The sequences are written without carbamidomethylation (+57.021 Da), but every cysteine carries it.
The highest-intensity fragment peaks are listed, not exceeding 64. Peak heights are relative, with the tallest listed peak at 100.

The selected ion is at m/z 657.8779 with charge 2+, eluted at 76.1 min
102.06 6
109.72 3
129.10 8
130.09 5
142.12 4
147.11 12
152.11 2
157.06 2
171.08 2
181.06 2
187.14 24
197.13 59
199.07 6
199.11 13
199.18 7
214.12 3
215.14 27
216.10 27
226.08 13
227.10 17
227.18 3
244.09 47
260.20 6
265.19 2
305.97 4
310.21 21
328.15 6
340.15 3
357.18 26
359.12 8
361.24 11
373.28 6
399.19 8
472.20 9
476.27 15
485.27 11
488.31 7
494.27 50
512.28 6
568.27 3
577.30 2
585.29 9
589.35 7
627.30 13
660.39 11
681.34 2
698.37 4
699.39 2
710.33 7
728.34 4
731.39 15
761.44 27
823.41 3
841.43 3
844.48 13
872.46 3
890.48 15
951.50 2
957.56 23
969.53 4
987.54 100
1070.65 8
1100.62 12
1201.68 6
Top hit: ITLPETAIDTLK
Probability: 99%
Close rivals: none
PTMs: none | Mass error: -2.3 ppm | Cleavages seen: 11 of 11 | Protein: Uncharacterized protein (CD630_19430, Q187Q3) | Protein positions: 3-14 | Organism: Clostridioides difficile | Residues the ladder does not order: none
Fragment assignments:
- y1, 147.11
- y2, 260.20
- y3, 361.24
- y4, 476.27
- y5, 589.35
- y6, 660.39
- y7, 761.44
- y8, 890.48
- y9, 987.54
- y9 2+, 494.27
- y10, 1100.62
- y11, 1201.68
- b2, 215.14
- y1-H2O, 129.10
- y1-NH3, 130.09
- y9-H2O, 969.53
- y9-H2O 2+, 485.27
- b2-H2O, 197.13
- b3-H2O, 310.21
- a2, 187.14
- int. PE-CO, 199.11
- int. PE, 227.10
- int. PET, 328.15
- int. PETA, 399.19
- int. PETAI, 512.28
- int. PETAID, 627.30
- imm(E), 102.06
Probable second peptide in the scan: NEILINEDLLK, charge 2, m/z 657.37; its peaks: b2 244.09, b3 357.18, y3 373.28, y4 488.31, y6 731.39, y7 844.48, y8 957.56, y9 1070.65

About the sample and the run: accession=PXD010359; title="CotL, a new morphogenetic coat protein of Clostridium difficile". Sample species: Clostridioides difficile 630. The study characterises CotL, a spore coat protein of Clostridioides difficile needed for assembly of the spore coat and exosporium. Shotgun proteomics of purified spores was used to identify spore proteins. Only one run, from strain 630 spores, is deposited here. Recorded for this sample: strain: 630; material: spores; extract: total spore proteins, urea 8 M. The peptides come from proteins digested with trypsin. For these measurements the instrument was Q Exactive HF and fragmentation was done by HCD.